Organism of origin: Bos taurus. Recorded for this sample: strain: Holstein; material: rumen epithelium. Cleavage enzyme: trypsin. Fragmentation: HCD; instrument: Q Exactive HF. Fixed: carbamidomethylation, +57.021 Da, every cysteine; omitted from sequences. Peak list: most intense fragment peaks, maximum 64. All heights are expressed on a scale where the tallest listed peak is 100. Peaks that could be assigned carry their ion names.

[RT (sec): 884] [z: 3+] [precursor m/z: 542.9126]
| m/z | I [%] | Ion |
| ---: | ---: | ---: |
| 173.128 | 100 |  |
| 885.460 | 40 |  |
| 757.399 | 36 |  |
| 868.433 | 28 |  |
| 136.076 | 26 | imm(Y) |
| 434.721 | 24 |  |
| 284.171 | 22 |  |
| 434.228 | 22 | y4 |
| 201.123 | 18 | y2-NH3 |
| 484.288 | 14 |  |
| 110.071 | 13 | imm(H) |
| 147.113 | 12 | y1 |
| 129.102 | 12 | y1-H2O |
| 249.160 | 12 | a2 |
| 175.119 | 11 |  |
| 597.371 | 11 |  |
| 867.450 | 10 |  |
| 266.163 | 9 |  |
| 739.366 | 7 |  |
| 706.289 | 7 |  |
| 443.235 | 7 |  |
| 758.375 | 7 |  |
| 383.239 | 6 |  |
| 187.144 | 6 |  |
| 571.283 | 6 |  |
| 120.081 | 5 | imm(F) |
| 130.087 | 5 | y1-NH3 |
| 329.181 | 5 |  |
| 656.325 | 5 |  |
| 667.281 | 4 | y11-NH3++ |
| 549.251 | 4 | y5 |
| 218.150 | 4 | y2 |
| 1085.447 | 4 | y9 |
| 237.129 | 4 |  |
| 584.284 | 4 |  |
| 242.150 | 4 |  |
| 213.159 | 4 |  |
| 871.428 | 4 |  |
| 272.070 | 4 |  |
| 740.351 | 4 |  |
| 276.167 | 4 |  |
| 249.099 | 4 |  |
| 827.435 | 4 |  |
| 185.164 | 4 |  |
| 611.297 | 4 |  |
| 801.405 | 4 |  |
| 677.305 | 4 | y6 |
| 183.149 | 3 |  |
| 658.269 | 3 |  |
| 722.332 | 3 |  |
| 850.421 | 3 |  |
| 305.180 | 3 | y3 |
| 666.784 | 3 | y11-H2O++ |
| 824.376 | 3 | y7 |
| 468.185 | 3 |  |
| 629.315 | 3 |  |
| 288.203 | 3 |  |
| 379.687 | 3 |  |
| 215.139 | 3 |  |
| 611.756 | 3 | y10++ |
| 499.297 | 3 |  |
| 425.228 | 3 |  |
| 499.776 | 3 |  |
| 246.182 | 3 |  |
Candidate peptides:
1) YIQHTCFQDESAK | secure, 99%
Precursor error: +1.0 ppm; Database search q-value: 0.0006; Protein's organism: Bos taurus; Measured neutral mass: 1625.716 Da